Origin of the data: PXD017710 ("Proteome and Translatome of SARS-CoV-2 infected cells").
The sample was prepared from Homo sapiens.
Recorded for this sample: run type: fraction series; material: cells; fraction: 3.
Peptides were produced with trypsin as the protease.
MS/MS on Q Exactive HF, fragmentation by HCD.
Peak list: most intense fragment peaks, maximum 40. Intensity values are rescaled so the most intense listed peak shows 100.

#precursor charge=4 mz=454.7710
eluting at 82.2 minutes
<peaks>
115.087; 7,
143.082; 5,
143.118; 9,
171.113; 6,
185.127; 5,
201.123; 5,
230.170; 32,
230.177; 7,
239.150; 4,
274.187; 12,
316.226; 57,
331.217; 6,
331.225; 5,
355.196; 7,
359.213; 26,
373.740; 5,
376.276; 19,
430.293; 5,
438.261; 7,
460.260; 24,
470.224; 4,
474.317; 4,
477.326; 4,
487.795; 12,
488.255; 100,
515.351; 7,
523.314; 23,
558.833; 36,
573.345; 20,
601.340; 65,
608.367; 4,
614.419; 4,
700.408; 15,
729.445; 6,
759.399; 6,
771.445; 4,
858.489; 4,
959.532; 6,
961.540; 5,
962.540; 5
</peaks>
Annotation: y1 +K[TMT6plex] (376.276); y3(2+) +VR (316.226); y4(2+) +D (373.740); y5(2+) +E (438.261); y6(2+) +V (487.795); y7(2+) +A (523.314); y8(2+) +A (558.833); y9(2+) +V (608.367); b1 +[TMT6plex]-E (359.213); b2 +E (488.255); b3 +L (601.340); b4 +V (700.408); b5 +A (771.445); y2-NH3 (515.351); y3-NH3 (614.419); y4-NH3 (729.445); y5-NH3 (858.489); a1 (331.217); a2 (460.260); a3 (573.345); internal AA-CO (115.087); internal AA (143.082); internal VA-CO (143.118); internal VA (171.113); cleaved tag (230.170)
Peptide call: [TMT6plex]-EELVAAVEDVRK[TMT6plex] 99%
Calculated mass: 1815.0508 Da
Error: +2.3 ppm
Matched intensity: 86%
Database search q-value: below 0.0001
Neutral mass: 1815.055 Da
Stretches of unproven order: V10-R11